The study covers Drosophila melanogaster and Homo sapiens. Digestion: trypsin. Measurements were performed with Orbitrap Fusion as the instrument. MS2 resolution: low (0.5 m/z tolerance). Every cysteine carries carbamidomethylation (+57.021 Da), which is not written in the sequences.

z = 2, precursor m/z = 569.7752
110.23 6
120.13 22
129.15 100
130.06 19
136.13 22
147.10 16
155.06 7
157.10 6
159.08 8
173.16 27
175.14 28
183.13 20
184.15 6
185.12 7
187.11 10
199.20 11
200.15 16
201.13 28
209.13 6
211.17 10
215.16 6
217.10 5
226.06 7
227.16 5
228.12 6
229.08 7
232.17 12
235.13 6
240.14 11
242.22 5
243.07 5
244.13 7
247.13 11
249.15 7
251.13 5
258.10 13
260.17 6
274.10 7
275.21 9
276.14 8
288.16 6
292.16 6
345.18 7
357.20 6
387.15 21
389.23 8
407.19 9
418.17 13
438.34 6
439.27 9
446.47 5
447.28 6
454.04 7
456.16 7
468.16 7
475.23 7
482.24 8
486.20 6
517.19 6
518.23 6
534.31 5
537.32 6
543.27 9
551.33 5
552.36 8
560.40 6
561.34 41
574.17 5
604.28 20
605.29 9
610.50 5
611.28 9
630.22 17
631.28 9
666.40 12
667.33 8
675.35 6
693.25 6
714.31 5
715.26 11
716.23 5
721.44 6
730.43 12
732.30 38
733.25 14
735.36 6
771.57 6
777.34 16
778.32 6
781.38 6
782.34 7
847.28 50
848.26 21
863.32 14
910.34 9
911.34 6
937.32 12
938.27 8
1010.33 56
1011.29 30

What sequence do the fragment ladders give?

The precursor at m/z 569.7752 with charge 2+ has a neutral mass of 1137.536 Da.

y series read C-terminus first; origin at water plus a proton (19.018):
y1 175.14: +156.12 = R
y2 232.17: +57.03 = G
y3 418.17: +186.00 = W
y4 604.28: +186.11 = W
y5 732.30: +128.02 = K/Q
y6 847.28: +114.98 = D
y7 1010.33: +163.05 = Y
From the final y ion to the full peptide (MH+): 128.21 = K/Q

b series (read from the N-terminus; start 1.007, a proton):
b2 292.16: +291.15 = perhaps C(+57.02) + M, or K/Q + Y (order unknown)
b3 407.19: +115.03 = D

matched_peptide = KYDQWWGR; calculated_mass = 1137.536 Da. Note that the steps do not separate K from Q.

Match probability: 99%
Identified fragments: 1010.33 is y7; 847.28 is y6; 732.30 is y5; 1011.29 is y7 isotope; 175.14 is y1; 136.13 is immonium Y; 848.26 is y6 isotope; 604.28 is y4; 733.25 is y5 isotope; 418.17 is y3; 232.17 is y2; 715.26 is y5-NH3; 407.19 is b3; 605.29 is y4 isotope; 159.08 is immonium W; 389.23 is b3-H2O; 274.10 is b2-H2O; 157.10 is y1-H2O; 518.23 is b4-NH3; 693.25 is a5; 517.19 is b4-H2O; 292.16 is b2; 215.16 is y2-NH3; 714.31 is y5-H2O; 716.23 is y5-NH3 isotope